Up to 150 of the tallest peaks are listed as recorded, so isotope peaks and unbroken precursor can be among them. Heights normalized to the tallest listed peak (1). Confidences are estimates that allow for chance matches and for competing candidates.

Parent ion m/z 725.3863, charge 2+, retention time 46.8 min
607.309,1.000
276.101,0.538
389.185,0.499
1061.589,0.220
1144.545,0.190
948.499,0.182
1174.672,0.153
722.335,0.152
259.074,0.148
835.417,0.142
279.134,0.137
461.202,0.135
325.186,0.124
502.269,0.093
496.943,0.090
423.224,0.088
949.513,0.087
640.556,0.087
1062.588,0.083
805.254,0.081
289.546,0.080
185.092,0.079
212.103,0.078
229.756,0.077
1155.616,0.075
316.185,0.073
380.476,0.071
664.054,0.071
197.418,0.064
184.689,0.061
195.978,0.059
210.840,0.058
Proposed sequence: M(ox)QLLLLDPSFEK
Reliability: 99%
Modifications: oxidation on M1; Chemical formula: C66H108N14O20S; Theoretical neutral mass: 1448.7585 Da; Intensity explained: 73%; Backbone bonds with an ion: 7 of 11; Protein's organism: Chlorobaculum tepidum; Observed mass: 1448.758 Da; Order taken from the database: M1-Q2, P8-S9, F10-K12
Fragment assignments:
| m/z | ion |
|---|---|
| 185.092 | internal PS |
| 212.103 | b2-CH4SO |
| 259.074 | b2-NH3 |
| 276.101 | b2 |
| 325.186 | b3-CH4SO |
| 389.185 | b3 |
| 423.224 | y3 |
| 461.202 | internal PSFE |
| 502.269 | b4 |
| 607.309 | y5 |
| 722.335 | y6 |
| 835.417 | y7 |
| 948.499 | y8 |
| 1061.589 | y9 |
| 1062.588 | y9 M+1 |
| 1174.672 | y10 |

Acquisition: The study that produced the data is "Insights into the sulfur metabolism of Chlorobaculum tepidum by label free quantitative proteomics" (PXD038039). Species of origin: Chlorobaculum tepidum TLS. Recorded for this sample: material: extracellular sulfur globules; time: 20 hours post incubation. Enzyme used for proteolysis: trypsin. Which fragmentation method? HCD.